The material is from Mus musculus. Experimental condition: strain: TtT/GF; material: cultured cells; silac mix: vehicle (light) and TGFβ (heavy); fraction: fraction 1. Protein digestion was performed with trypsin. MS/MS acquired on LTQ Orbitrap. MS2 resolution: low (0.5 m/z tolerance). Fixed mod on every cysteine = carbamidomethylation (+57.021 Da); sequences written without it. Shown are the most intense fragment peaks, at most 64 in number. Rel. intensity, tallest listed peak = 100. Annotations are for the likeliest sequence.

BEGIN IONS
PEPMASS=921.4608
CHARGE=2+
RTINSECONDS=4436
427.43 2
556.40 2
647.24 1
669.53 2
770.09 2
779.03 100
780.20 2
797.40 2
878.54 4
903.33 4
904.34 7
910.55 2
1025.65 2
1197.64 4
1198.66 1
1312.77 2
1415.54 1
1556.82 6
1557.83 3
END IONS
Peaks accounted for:
  427.43 y3
  556.40 y4
  669.53 y5
  770.09 y13-H2O²⁺
  779.03 y13²⁺
  797.40 y6
  904.34 a8
  1025.65 y8
  1197.64 y10
  1198.66 y10 13C
  1312.77 y11
  1556.82 y13
  1557.83 y13 13C
Interpretation: WVPFDGDDIQLEFVR[+6.0201]
Estimated confidence: 99%
Also possible: n/a
PTMs: a heavy SILAC label on R15; Chemical formula: C80[13C]6H122N20O25; Calculated monoisotopic mass: 1840.9091 Da; Explained intensity: 90%; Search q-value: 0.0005; Source protein: Dolichyl-diphosphooligosaccharide--protein glycosyltransferase 48 kDa subunit (Ddost, O54734); Residues: 330-344; Protein's organism: Mus musculus; Observed mass: 1840.907 Da; Order not shown by the fragments: W1-V2, P3-F4, G6-D7, D8-I9, F13-R15